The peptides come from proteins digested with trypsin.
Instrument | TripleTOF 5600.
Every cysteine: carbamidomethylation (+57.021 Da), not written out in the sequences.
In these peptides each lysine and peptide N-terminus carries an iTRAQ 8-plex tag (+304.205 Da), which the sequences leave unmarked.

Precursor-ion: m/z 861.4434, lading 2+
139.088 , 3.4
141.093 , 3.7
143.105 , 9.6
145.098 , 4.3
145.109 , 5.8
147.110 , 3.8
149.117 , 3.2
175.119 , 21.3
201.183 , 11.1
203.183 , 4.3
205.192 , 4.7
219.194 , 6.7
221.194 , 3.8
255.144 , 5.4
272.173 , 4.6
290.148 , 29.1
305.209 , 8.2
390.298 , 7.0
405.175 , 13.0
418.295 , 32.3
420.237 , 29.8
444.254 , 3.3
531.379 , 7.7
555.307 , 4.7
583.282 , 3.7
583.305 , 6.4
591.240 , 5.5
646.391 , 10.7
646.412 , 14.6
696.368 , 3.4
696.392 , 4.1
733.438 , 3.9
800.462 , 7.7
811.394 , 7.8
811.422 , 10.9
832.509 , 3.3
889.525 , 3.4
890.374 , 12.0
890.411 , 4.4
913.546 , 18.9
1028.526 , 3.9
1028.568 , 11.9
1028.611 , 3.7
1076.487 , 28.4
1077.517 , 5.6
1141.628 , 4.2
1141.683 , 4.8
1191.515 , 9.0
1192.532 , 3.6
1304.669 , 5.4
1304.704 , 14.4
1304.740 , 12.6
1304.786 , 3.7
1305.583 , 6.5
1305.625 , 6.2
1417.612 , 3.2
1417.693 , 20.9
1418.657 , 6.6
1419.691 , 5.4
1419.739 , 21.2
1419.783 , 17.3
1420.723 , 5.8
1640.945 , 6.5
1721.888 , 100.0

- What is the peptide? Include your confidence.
  ILDSVGIEADDDR - 99%

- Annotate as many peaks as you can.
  [(175.119, "y1"), (290.148, "y2"), (405.175, "y3"), (591.240, "y5"), (890.374, "y8"), (1076.487, "y10"), (1191.515, "y11"), (418.295, "b1"), (531.379, "b2"), (646.412, "b3"), (733.438, "b4"), (832.509, "b5"), (889.525, "b6"), (390.298, "a1"), (1721.888, "prec")]